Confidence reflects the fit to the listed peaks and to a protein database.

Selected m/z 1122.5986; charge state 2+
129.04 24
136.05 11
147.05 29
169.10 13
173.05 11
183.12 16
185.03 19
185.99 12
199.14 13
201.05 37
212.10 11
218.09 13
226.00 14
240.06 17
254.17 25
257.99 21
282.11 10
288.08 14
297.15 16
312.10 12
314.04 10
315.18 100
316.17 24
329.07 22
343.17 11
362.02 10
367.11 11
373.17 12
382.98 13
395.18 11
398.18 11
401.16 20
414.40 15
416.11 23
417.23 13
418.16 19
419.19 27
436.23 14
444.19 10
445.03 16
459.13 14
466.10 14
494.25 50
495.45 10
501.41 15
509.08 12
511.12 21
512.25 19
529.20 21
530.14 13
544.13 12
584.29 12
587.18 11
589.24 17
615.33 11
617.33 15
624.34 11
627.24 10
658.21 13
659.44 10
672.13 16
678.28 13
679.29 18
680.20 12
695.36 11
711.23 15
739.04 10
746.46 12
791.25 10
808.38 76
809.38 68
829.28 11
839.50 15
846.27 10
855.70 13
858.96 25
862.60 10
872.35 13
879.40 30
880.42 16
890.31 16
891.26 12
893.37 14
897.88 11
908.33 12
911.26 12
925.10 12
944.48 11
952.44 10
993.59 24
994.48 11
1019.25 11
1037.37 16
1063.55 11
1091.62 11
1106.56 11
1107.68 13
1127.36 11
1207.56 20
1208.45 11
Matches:
#1 LSAEQPTYFTLNAPPSLVPAK: very strong, 99%
PTMs: none
Chemical formula: C104H162N24O31
Calculated mass: 2243.1838 Da
Error: -0.5 ppm
Explained intensity: 36%
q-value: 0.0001
From protein: LD10749p (Dmel\CG12659, Q9W3D4)
Measured neutral mass: 2243.183 Da
Order not fixed by the main ion series: L1-S2, A3-E4, P6-Y8, P15-V18
Ion assignments:
129.04 → y1-H2O
136.05 → Y immonium
147.05 → y1
173.05 → a2
183.12 → b2-H2O
201.05 → b2
218.09 → y2
254.17 → b3-H2O
297.15 → y3-H2O
315.18 → y3
373.17 → a4
401.16 → b4
511.12 → b5-H2O
529.20 → b5
711.23 → y7
808.38 → y8
872.35 → b8-H2O
879.40 → y9
880.42 → y9 13C
890.31 → b8
993.59 → y10
994.48 → y10 13C
1037.37 → b9
1106.56 → y11
1207.56 → y12
1208.45 → y12 13C

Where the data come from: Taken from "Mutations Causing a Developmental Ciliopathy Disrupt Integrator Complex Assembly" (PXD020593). The study's record names Drosophila melanogaster and Homo sapiens. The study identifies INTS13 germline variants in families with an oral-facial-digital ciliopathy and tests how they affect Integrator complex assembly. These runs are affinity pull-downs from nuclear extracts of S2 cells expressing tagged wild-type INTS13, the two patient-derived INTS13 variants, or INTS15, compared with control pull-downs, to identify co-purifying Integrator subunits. Sample conditions: strain: S2. The protein sample was treated with trypsin for digestion. Recorded on Orbitrap Fusion. MS2 resolution: low (0.5 m/z tolerance).